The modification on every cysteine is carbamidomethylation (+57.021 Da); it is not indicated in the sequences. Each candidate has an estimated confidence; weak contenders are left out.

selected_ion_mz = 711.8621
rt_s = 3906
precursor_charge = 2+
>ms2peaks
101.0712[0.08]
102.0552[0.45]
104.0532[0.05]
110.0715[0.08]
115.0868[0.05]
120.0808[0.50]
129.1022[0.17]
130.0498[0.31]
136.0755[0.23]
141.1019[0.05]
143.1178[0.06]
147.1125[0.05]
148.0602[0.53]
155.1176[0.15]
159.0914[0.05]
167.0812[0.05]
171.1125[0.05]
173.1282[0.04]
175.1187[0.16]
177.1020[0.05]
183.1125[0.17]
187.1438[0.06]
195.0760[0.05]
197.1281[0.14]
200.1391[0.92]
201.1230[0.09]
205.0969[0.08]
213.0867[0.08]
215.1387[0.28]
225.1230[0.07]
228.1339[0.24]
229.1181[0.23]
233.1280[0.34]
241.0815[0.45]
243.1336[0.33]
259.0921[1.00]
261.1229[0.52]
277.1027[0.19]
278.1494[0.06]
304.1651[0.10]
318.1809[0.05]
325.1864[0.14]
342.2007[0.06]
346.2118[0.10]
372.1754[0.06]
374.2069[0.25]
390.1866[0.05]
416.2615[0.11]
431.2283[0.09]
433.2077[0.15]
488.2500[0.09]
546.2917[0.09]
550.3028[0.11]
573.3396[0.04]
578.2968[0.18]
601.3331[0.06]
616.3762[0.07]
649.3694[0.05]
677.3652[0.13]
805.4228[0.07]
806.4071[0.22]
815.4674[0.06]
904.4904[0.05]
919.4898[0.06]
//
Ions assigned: y1 (148.06), y2 (277.10), y3 (390.19), b2 (228.13), b3 (325.19), b4 (488.25), b5 (601.33), b7 (805.42), b8 (904.49), y1-H2O (130.05), y2-H2O (259.09), y3-H2O (372.18), a2 (200.14), a5 (573.34), internal IG-CO (143.12), internal IG (171.11), internal GF-CO (177.10), internal VE-CO (201.12), internal GF (205.10), internal EI-CO (215.14), internal EI-H2O (225.12), internal VE (229.12), internal PY-CO (233.13), internal EI (243.13), internal PY (261.12), internal GFV (304.17), internal IGF (318.18), internal VEI (342.20), internal LPY (374.21), internal PYIG (431.23), internal GFVE (433.21), internal PYIGF (578.30), internal PYIGFV (677.37), immonium E (102.06), immonium F (120.08), immonium Y (136.08)
Putative peptide: NLPYIGFVEIEE
Confidence: 99%
Modified residues: none
Molecular formula: C67H99N13O21
Theoretical neutral mass: 1421.7078 Da
Explained intensity: 74%
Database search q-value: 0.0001
Protein: Hypoxanthine phosphoribosyltransferase (hpt, C7G8G3)
Protein's organism: Roseburia intestinalis
Residues whose order the peaks leave open: N1-L2, G6-F7

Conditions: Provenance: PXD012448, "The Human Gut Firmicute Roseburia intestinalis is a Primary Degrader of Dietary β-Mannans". Organism(s): Roseburia intestinalis L1-82. Proteins were proteolysed with trypsin. Instrument used: Q Exactive. Fragmentation used: HCD.